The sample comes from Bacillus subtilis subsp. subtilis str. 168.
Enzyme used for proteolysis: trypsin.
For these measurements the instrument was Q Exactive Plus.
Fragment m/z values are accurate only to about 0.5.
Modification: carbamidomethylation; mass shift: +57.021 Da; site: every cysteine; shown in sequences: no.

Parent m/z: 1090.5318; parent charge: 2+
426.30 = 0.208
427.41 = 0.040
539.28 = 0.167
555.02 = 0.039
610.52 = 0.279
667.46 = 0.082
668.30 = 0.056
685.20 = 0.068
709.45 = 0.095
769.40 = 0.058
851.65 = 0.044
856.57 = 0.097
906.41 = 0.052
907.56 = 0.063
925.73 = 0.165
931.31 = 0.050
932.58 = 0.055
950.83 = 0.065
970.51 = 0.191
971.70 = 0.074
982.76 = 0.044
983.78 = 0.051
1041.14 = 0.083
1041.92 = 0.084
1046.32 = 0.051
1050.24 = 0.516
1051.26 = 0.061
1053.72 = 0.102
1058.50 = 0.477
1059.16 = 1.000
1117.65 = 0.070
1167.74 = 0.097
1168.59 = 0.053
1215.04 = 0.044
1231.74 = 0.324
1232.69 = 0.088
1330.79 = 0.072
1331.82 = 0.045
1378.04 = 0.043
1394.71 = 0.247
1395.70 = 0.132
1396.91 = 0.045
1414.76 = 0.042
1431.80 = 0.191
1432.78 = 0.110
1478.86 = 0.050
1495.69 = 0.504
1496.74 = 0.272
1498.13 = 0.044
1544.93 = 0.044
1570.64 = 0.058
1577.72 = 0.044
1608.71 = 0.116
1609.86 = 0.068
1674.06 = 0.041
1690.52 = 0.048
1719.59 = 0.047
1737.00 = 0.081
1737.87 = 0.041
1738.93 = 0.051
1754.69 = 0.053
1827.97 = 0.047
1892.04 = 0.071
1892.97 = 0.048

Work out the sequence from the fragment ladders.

For the precursor at m/z 1090.5318 in charge state 2+, the neutral mass is 2179.049 Da.

Series: y; read from: C-terminus; start: water plus a proton (19.018):
y? 426.30: +407.28 = a gap, not read here
y? 539.28: +112.98 = L/I
y? 610.52: +71.24 = A
y? 709.45: +98.93 = V
y? 856.57: +147.12 = a gap consistent with F, or M(+15.99)
y? 970.51: +113.94 = N
y? 1117.65: +147.14 = F
y? 1231.74: +114.09 = N
y? 1394.71: +162.97 = Y
y? 1495.69: +100.98 = T
y? 1608.71: +113.02 = L/I
y? 1737.00: +128.29 = K/Q
Subtracting the last y ion from MH+: 443.06 = a gap, not read here

b-ion series, N-terminus onward, starting at 1.007 (a proton):
b? 685.20: +684.19 = a gap, not read here
b? 1570.64: +885.44 = a gap, not read here
b? 1754.69: +184.05 = tentatively A + L/I, or P + S, order unknown
b? 1892.04: +137.35 = H
From the last b ion to the whole peptide (MH+ - H2O): 270.01 = tentatively N + R, order unknown

That gives {443.06}(K/Q)LTYNFN{147.12}VALH{270.01}; these steps do not settle the rest. L = Leu or Ile.

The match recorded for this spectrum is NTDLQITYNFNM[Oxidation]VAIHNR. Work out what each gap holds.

443.06 Da is NTDL, whose residues add up to 443.202.
147.12 Da is M[Oxidation], whose residues add up to 147.035.
270.01 Da is NR, whose residues add up to 270.144.
Calculated mass 2179.048 Da; observed 2179.049 Da.

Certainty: confident
Identified fragments: 426.30 (y3) | 539.28 (y4) | 610.52 (y5) | 709.45 (y6) | 856.57 (y7) | 970.51 (y8) | 1117.65 (y9) | 1231.74 (y10) | 1394.71 (y11) | 1495.69 (y12) | 1608.71 (y13) | 1737.00 (y14) | 925.73 (y15(2+)) | 685.20 (b6) | 1570.64 (b13) | 1754.69 (b15) | 1892.04 (b16) | 1478.86 (y12-17) | 667.46 (b6-18) | 769.40 (b7-17) | 931.31 (b8-18) | 932.58 (b8-17) | 971.70 (y8+i) | 1232.69 (y10+i) | 1395.70 (y11+i) | 1496.74 (y12+i) | 1609.86 (y13+i) | 1892.97 (b16+i)